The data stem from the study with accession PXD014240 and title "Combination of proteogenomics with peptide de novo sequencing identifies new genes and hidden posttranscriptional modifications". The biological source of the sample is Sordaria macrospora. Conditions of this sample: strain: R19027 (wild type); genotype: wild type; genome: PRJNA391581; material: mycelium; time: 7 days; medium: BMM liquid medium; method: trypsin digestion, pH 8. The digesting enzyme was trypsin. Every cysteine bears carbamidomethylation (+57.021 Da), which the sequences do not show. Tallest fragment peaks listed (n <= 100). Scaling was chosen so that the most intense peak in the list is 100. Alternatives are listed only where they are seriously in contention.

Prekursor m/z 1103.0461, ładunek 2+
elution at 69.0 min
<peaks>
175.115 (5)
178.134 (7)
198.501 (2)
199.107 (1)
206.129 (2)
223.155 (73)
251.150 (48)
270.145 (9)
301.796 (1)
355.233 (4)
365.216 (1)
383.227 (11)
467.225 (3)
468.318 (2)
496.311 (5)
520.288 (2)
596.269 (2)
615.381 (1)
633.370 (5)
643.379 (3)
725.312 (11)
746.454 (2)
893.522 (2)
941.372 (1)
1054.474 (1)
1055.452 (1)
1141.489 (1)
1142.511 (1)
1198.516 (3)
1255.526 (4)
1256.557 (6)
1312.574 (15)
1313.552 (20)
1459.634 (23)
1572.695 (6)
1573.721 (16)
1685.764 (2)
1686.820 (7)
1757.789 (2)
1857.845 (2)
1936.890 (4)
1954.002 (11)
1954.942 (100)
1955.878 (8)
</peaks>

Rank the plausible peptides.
{"HIPTALLFGGGSLTDEEYER": 0.99}

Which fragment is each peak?
| m/z | ion |
|---|---|
| 199.11 | internal PT |
| 223.16 | a2 |
| 251.15 | b2 |
| 270.15 | internal PTA |
| 383.23 | internal IPTA |
| 467.23 | y3 |
| 496.31 | internal PTALL |
| 520.29 | b5 |
| 596.27 | y4 |
| 633.37 | b6 |
| 643.38 | internal PTALLF |
| 725.31 | y5 |
| 746.45 | b7 |
| 893.52 | b8 |
| 941.37 | y7 |
| 1054.47 | y8 |
| 1141.49 | y9 |
| 1198.52 | y10 |
| 1255.53 | y11 |
| 1312.57 | y12 |
| 1459.63 | y13 |
| 1572.70 | y14 |
| 1954.94 | y18 |

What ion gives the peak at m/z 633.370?
Identity of m/z 633.370: b6 - the first 6 residues (HIPTAL), charge 1+.

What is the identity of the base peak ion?
The identity of the m/z 1954.942 peak is y18: the last 18 residues (PTALLFGGGSLTDEEYER), charge 1+.

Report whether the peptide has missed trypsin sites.
Count: 0.

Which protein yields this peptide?
Uncharacterized protein (SMACR_08229, A0A8S8ZHP3), residues 79 to 98.